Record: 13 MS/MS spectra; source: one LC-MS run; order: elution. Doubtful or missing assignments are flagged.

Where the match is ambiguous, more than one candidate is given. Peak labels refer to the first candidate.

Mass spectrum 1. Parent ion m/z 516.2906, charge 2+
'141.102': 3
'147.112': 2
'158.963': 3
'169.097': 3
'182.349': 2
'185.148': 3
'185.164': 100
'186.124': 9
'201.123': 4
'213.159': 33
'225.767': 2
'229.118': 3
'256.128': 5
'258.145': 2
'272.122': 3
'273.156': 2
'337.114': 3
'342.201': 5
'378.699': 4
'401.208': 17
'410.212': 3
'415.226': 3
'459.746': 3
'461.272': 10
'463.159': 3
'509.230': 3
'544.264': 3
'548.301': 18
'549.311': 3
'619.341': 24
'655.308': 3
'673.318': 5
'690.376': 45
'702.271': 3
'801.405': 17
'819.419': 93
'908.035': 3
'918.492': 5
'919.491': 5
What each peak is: y1+ 147.112 | y3+ 461.272 | y4+ 548.301 | y5+ 619.341 | y6+ 690.376 | y7+ 819.419 | y7++ 410.212 | y8+ 918.492 | y8++ 459.746 | b2+ 213.159 | b3+ 342.201 | y2-H2O+ 258.145 | y7-H2O+ 801.405 | y7-H2O++ 401.208 | a2+ 185.164 | int VE-CO 201.123 | int VE 229.118 | int EAA 272.122 | int SK[Carbamidomethyl] 273.156 | int AASK[Carbamidomethyl] 415.226 | y8+ 13C 919.491
Top hit: LVEAASK[Carbamidomethyl]EK
Certainty: medium, 75%

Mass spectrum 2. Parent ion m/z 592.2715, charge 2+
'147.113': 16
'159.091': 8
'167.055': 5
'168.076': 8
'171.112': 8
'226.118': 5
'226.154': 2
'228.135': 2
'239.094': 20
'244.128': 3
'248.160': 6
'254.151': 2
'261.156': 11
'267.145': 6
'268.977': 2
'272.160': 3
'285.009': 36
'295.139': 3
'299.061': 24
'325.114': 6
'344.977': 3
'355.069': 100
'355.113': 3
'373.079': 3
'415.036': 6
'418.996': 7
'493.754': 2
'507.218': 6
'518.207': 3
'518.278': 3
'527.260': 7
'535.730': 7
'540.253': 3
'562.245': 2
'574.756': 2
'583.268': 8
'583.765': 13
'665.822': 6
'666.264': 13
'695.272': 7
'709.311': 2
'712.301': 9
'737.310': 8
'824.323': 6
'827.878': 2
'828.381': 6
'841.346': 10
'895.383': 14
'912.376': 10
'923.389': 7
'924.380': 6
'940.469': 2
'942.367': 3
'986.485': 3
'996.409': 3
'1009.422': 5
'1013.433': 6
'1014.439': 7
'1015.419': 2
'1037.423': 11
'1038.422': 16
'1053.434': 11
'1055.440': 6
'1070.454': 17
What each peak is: y1+ 147.113 | y2+ 261.156 | y4+ 518.278 | y6+ 712.301 | y7+ 841.346 | y8+ 912.376 | y9+ 1013.433 | y9++ 507.218 | y10+ 1070.454 | y10++ 535.730 | b2+ 171.112 | b3+ 272.160 | b7+ 666.264 | b8+ 737.310 | b9+ 923.389 | b10+ 1037.423 | y2-NH3+ 244.128 | y6-NH3+ 695.272 | y7-NH3+ 824.323 | y9-NH3+ 996.409 | y10-NH3+ 1053.434 | b3-H2O+ 254.151 | a8+ 709.311 | p-H2O++ 583.268 | p-NH3++ 583.765 | W immonium 159.091 | y9+ 13C 1014.439
Top hit: LGTAEGDAWNK with a sodium ion in place of a proton (+21.982 Da); the site is not settled
Certainty: fairly high, 90%
Source protein: Malate dehydrogenase (mdh, P61973)

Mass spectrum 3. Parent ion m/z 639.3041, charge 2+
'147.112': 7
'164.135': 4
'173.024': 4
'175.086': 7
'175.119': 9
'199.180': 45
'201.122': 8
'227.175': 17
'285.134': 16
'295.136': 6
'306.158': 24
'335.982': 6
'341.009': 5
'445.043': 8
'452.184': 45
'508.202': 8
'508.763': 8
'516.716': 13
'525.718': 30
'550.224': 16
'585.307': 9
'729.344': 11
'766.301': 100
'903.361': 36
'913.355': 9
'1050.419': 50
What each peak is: y1+ 175.119 | y2+ 306.158 | y4+ 550.224 | y6+ 766.301 | y7+ 903.361 | y7++ 452.184 | y8+ 1050.419 | y8++ 525.718 | b2+ 227.175 | y8-H2O++ 516.716 | a2+ 199.180 | int FH 285.134
Top hit: IIFHSEDEMR as its M+1 isotope
Certainty: high, 99%
Calculated monoisotopic mass: 1275.5918 Da; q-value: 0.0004; Source protein: Dihydroorotase (B9G79_05850, A0A1Z3N6M5)

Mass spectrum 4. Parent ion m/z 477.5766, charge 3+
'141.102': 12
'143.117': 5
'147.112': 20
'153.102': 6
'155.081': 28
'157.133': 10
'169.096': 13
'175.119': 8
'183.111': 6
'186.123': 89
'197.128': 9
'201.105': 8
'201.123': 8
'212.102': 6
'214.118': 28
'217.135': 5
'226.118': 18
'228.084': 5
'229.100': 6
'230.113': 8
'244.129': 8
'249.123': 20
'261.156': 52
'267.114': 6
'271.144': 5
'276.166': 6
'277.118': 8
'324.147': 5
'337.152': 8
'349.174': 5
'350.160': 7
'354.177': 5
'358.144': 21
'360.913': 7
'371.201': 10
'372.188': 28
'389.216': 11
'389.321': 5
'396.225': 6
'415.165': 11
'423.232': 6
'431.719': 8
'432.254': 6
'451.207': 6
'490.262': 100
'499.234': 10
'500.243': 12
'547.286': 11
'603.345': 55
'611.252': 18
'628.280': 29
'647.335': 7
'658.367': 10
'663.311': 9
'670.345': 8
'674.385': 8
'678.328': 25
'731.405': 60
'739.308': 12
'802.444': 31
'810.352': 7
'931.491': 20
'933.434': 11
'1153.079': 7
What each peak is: y1+ 147.112 | y2+ 261.156 | y3+ 389.216 | y4+ 490.262 | y5+ 603.345 | y6+ 674.385 | y7+ 731.405 | y8+ 802.444 | y9+ 931.491 | b2+ 214.118 | b3+ 271.144 | b5+ 499.234 | b6+ 628.280 | y2-NH3+ 244.129 | y3-NH3+ 372.188 | b6-NH3+ 611.252 | b8-NH3+ 739.308 | b9-NH3+ 810.352 | a2+ 186.123 | int GP 155.081 | int PM-CO 201.105 | int TQ-H2O 212.102 | int PM 229.100 | int TQ 230.113 | int PME 358.144 | int GPME 415.165
Top hit: NVGPMEAGALTQNK as its M+1 isotope
Certainty: high, 99%
Calculated monoisotopic mass: 1428.7031 Da; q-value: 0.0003; Source protein: Uncharacterized protein (Bd2212, Q6ML11)

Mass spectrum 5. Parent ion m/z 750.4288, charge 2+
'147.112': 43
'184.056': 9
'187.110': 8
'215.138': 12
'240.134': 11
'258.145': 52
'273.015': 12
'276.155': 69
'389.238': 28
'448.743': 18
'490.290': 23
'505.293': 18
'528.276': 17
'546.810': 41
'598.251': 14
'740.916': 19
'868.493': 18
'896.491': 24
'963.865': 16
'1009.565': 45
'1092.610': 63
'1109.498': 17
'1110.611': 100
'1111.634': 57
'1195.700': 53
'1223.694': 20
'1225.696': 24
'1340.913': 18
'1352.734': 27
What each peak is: y1+ 147.112 | y2+ 276.155 | y3+ 389.238 | y4+ 490.290 | b4+ 528.276 | b8++ 448.743 | b9+ 1009.565 | b10+ 1110.611 | b11+ 1223.694 | b12+ 1352.734 | y2-H2O+ 258.145 | b10-H2O+ 1092.610 | b10-H2O++ 546.810 | a2+ 215.138 | a11+ 1195.700 | p-H2O++ 740.916
Top hit: EIERPVTALTIEK as its M+1 isotope
Certainty: high, 99%
Calculated monoisotopic mass: 1497.8403 Da; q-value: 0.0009

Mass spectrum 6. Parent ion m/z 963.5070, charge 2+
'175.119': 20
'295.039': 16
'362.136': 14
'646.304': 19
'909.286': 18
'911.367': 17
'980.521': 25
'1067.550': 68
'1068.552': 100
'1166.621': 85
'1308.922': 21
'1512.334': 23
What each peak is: y1+ 175.119 | y8+ 980.521 | y9+ 1067.550 | y10+ 1166.621 | b7+ 646.304 | y9+ 13C 1068.552
Top hit: ISASASEIVSGTLQDYKR as its M+1 isotope
Certainty: fairly high, 90%
Calculated monoisotopic mass: 1923.9902 Da; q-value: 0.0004

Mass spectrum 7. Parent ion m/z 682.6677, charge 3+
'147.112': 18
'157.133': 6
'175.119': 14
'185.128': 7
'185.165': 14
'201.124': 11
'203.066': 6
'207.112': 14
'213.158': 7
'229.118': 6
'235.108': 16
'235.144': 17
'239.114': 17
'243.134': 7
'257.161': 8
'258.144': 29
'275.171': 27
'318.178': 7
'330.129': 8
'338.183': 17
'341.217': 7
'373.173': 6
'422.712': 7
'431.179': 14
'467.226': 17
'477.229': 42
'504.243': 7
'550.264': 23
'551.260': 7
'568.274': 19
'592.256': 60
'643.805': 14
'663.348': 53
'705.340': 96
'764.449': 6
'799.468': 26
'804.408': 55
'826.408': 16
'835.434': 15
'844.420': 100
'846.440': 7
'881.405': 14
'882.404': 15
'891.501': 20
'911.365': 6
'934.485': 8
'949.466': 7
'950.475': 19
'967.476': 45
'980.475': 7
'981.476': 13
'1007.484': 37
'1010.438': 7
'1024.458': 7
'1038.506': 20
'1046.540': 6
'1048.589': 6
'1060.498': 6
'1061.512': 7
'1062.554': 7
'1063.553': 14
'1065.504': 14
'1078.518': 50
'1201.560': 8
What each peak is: y1+ 147.112 | y2+ 275.171 | y4+ 477.229 | y5+ 592.256 | y6+ 705.340 | y7+ 804.408 | y8+ 967.476 | y9+ 1038.506 | y10+ 1201.560 | b2+ 239.114 | b3+ 338.183 | b4+ 467.226 | b5+ 568.274 | b7+ 844.420 | b7++ 422.712 | b8+ 1007.484 | b8++ 504.243 | b9+ 1078.518 | y2-H2O+ 257.161 | y2-NH3+ 258.144 | y3-NH3+ 373.173 | y8-H2O+ 949.466 | b5-H2O+ 550.264 | b6-H2O+ 663.348 | b7-H2O+ 826.408 | b9-H2O+ 1060.498 | int VL-CO 185.165 | int VE-CO 201.124 | int DS 203.066 | int YA-CO 207.112 | int VL 213.158 | int VE 229.118 | int YA 235.108 | int LDSD 431.179 | y8-H2O+ 13C 950.475
Top hit: THVETIYYAYVLDSDQK as its M+1 isotope
Certainty: high, 99%
Calculated monoisotopic mass: 2043.9789 Da; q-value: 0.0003

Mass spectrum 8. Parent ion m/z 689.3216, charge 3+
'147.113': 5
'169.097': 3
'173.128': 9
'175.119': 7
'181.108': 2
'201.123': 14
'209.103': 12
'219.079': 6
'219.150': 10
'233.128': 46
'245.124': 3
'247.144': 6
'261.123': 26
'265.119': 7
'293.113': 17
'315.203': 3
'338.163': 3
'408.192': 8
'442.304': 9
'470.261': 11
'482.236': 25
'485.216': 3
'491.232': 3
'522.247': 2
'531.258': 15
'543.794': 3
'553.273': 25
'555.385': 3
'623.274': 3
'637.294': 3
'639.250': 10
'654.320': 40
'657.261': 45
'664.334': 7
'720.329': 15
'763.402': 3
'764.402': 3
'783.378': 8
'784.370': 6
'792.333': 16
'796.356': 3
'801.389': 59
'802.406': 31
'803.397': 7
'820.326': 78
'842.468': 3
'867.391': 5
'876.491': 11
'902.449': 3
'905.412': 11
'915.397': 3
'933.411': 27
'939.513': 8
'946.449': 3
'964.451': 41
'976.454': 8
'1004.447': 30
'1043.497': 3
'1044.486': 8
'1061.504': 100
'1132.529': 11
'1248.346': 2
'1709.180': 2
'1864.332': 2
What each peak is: y1+ 175.119 | y4+ 482.236 | y5+ 553.273 | y6+ 654.320 | y7+ 801.389 | y8+ 964.451 | y9+ 1061.504 | y9++ 531.258 | b2+ 209.103 | b4+ 485.216 | b6+ 657.261 | b7+ 820.326 | b8+ 933.411 | b9+ 1004.447 | y2-NH3+ 245.124 | y3-NH3+ 408.192 | y6-NH3+ 637.294 | y7-H2O+ 783.378 | y8-H2O+ 946.449 | y9-H2O+ 1043.497 | y9-NH3+ 1044.486 | y9-H2O++ 522.247 | b3-H2O+ 338.163 | b6-H2O+ 639.250 | b8-H2O+ 915.397 | a2+ 181.108 | a7+ 792.333 | a8+ 905.412 | a9+ 976.454 | int AP 169.097 | int PY-CO 233.128 | int PY 261.123
Top hit: HAFEGDYLAPYFTAGYSR as its M+1 isotope
Certainty: high, 99%
Calculated monoisotopic mass: 2063.9377 Da; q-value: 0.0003; Source protein: DUF481 domain-containing protein (B9G79_00650, A0A1Z3N3X6)

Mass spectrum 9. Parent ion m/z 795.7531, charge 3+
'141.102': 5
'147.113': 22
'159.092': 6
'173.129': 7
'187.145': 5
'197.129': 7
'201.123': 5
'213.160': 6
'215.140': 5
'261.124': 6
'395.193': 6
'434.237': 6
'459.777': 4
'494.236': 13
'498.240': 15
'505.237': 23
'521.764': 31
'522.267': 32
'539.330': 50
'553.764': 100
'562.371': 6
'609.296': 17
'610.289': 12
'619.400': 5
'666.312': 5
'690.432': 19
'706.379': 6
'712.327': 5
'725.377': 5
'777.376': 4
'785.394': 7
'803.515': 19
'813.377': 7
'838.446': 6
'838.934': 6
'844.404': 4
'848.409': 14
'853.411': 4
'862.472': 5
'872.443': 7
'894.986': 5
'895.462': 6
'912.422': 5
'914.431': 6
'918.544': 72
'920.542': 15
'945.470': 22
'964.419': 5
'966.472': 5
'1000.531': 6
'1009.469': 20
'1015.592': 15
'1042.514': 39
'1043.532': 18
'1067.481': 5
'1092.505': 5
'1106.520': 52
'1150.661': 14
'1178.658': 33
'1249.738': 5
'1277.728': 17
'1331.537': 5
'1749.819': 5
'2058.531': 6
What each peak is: y1+ 147.113 | y4+ 498.240 | y6+ 712.327 | y8+ 912.422 | y9+ 1009.469 | y9++ 505.237 | y10+ 1106.520 | y10++ 553.764 | b2+ 213.160 | b5+ 562.371 | b6+ 619.400 | b7+ 690.432 | b8+ 803.515 | b9+ 918.544 | b9++ 459.777 | b10+ 1015.592 | b11+ 1178.658 | b12+ 1277.728 | y4-CH4SO+ 434.237 | y7-CH4SO+ 777.376 | y9-CH4SO+ 945.470 | y10-CH4SO++ 521.764 | a11+ 1150.661 | a12+ 1249.738 | int VP 197.129 | int PY 261.124 | int PPAE 395.193 | y10-CH4SO++ 13C 522.267
Top hit: VLVLHGAIDPYVPPAEVDGFM[Oxidation]K as its M+2 isotope
Certainty: high, 99%
Calculated monoisotopic mass: 2382.2294 Da; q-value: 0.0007; Source protein: Dienelactone hydrolase (B9G79_13690, A0A1Z3NAP0)

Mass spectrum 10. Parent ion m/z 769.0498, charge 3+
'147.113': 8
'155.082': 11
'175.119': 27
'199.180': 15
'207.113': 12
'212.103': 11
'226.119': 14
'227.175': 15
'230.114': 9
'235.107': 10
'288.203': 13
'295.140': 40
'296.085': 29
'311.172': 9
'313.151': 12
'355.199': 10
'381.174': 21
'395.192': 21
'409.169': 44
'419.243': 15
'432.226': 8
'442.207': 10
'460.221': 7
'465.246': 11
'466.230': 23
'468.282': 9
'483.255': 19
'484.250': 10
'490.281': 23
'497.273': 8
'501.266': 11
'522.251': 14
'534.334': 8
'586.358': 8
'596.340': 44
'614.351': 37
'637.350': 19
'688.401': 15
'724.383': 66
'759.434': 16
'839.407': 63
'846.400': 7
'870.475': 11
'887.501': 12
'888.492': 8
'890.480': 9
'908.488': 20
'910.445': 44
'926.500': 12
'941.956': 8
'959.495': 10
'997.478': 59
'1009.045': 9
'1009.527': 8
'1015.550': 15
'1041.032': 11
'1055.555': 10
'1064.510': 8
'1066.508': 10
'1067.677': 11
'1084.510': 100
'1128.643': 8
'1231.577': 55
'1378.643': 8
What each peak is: y1+ 175.119 | y2+ 288.203 | y3+ 419.243 | y4+ 490.281 | y5+ 637.350 | y6+ 724.383 | y7+ 839.407 | y8+ 910.445 | y9+ 997.478 | y10+ 1084.510 | y11+ 1231.577 | y12+ 1378.643 | b2+ 230.114 | b5+ 501.266 | b6+ 614.351 | b10+ 926.500 | y10-H2O+ 1066.508 | b2-H2O+ 212.103 | b3-H2O+ 311.172 | b5-H2O+ 483.255 | b6-H2O+ 596.340 | b10-H2O+ 908.488 | b11-H2O+ 1055.555 | a6+ 586.358 | int PG 155.082 | int SF-CO 207.113 | int PGA 226.119 | int SF 235.107 | int PGAS 313.151 | int PGASF 460.221
Top hit: QTVTALPGASFFSSADSFAMIR as its M+1 isotope
Certainty: high, 99%
Calculated monoisotopic mass: 2303.1256 Da; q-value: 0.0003

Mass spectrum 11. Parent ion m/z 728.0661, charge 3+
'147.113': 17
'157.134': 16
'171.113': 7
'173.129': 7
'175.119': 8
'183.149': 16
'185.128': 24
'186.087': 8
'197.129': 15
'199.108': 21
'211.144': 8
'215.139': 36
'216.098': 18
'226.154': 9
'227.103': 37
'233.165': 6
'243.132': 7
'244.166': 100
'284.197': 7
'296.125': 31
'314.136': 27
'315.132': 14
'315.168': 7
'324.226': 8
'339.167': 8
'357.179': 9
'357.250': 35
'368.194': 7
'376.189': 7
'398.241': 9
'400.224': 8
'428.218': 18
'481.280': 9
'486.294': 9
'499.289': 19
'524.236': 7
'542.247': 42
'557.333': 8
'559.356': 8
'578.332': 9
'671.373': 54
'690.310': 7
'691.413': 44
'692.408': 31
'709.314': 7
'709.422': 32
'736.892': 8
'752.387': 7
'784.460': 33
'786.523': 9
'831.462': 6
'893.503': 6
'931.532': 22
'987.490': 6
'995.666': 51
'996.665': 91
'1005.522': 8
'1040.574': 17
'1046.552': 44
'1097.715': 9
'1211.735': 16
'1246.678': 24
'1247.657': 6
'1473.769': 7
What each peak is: y1+ 147.113 | y2+ 244.166 | y3+ 357.250 | y4+ 486.294 | y5+ 557.333 | y6+ 671.373 | y7+ 784.460 | y8+ 931.532 | y9+ 1046.552 | y11+ 1246.678 | y13++ 736.892 | b2+ 185.128 | b3+ 284.197 | b4+ 398.241 | b5+ 499.289 | b7+ 709.422 | y2-H2O+ 226.154 | b5-H2O+ 481.280 | b6-H2O+ 578.332 | b7-H2O+ 691.413 | b7-NH3+ 692.408 | b10-NH3+ 1005.522 | a2+ 157.134 | int AV 171.113 | int PI-CO 183.149 | int NA 186.087 | int TP 199.108 | int PI 211.144 | int EL-CO 215.139 | int NT 216.098 | int PE 227.103 | int EL 243.132 | int PES-H2O 296.125 | int PES 314.136 | int NAE 315.132 | int VNT 315.168 | int LDF 376.189 | int LNAE 428.218 | int PESLD 542.247
Top hit: LAVNTPIPESLDFLNAELPK as its M+1 isotope
Certainty: high, 99%
Calculated monoisotopic mass: 2180.1729 Da; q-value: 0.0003; Source protein: Metallopeptidase (B9G79_01765, A0A1Z3N4I4)

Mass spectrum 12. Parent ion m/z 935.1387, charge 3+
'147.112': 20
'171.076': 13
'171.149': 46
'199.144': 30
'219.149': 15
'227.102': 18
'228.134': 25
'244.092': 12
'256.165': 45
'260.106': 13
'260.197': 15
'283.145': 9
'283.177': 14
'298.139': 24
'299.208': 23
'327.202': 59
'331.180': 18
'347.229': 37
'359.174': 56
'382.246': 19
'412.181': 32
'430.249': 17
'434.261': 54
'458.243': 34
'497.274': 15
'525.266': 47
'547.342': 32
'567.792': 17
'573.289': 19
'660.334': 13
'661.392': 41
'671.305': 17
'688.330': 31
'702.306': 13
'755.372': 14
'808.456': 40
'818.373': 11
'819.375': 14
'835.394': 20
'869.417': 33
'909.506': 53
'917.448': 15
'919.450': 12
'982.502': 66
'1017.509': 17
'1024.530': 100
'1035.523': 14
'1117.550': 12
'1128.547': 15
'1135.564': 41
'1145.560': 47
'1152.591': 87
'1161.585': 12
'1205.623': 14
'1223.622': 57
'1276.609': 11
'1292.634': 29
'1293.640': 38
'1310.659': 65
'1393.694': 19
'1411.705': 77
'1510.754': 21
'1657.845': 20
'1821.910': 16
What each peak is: y1+ 147.112 | y2+ 260.197 | y3+ 347.229 | y4+ 434.261 | y5+ 547.342 | y6+ 661.392 | y7+ 808.456 | y8+ 909.506 | y9+ 1024.530 | y10+ 1152.591 | y11+ 1223.622 | y12+ 1310.659 | y13+ 1411.705 | y15+ 1657.845 | b2+ 199.144 | b3+ 256.165 | b4+ 327.202 | b5+ 458.243 | b8+ 755.372 | b9+ 869.417 | b10+ 982.502 | b11+ 1145.560 | b12+ 1292.634 | y10-NH3+ 1135.564 | y10-H2O++ 567.792 | y11-H2O+ 1205.623 | y12-NH3+ 1293.640 | y13-H2O+ 1393.694 | b11-NH3+ 1128.547 | a2+ 171.149 | a4+ 299.208 | a5+ 430.249 | int PE 227.102 | int NL 228.134 | int QD 244.092 | int GAM 260.106 | int PEA 298.139 | int VGAM 359.174 | int PEAN 412.181 | int PEANL 525.266 | int PEANLY 688.330
Top hit: VVGAMPEANLYFVTSAQDTFNLSSLK as its M+1 isotope
Certainty: high, 99%
Calculated monoisotopic mass: 2801.3946 Da; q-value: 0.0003; Source protein: ASP external chaperone domain-containing protein (Bd0375, Q6MQT5)

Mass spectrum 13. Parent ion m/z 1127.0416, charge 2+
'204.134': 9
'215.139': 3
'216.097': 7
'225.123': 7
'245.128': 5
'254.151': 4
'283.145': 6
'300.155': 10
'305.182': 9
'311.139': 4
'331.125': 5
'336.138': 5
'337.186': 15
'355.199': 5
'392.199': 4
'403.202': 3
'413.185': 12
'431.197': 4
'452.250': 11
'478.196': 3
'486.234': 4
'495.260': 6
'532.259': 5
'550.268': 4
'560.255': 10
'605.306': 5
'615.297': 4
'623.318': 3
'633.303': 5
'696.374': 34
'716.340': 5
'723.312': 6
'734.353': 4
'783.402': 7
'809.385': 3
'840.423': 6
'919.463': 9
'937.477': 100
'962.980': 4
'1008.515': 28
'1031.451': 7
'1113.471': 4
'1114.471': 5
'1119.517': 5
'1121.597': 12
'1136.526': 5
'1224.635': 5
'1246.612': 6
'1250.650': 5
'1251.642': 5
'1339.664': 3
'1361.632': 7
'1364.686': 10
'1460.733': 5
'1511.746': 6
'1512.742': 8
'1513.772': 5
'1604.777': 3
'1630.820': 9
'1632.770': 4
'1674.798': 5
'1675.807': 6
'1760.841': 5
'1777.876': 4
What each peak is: y2+ 204.134 | y3+ 305.182 | y4+ 452.250 | y6+ 696.374 | y7+ 783.402 | y8+ 840.423 | y9+ 937.477 | y10+ 1008.515 | y11+ 1121.597 | y12+ 1250.650 | y13+ 1364.686 | y14+ 1511.746 | b3+ 300.155 | b4+ 431.197 | y9-H2O+ 919.463 | b2-H2O+ 225.123 | b4-H2O+ 413.185 | b5-H2O+ 560.255 | b6-H2O+ 723.312 | b9-H2O+ 1113.471 | a2+ 215.139 | a4+ 403.202 | int PF 245.128 | int FY-CO 283.145 | int FY 311.139 | int GMF 336.138 | int PFF 392.199 | int PGSPF 486.234 | int PFFTG 550.268 | int PGSPFF 633.303 | b9-H2O+ 13C 1114.471 | y14+ 13C 1512.742
Top hit: ELGMFYFNELAPGSPFFTGK as its M+1 isotope
Certainty: high, 99%
Calculated monoisotopic mass: 2251.0660 Da; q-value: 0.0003; Source protein: Threonine--tRNA ligase (thrS, Q6MML0)

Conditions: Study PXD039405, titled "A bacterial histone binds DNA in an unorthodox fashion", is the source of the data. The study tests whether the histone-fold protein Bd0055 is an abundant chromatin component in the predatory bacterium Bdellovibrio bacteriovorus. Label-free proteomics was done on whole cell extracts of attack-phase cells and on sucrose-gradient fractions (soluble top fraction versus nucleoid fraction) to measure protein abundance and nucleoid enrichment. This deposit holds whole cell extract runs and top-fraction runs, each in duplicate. Experimental condition: organism: Bdellovibrio bacteriovorus; material: cells; extract: whole cell extract; method: Q Exactive, HCD, 120 min gradient. Proteolytic enzyme: trypsin. Fragment ions were generated by HCD.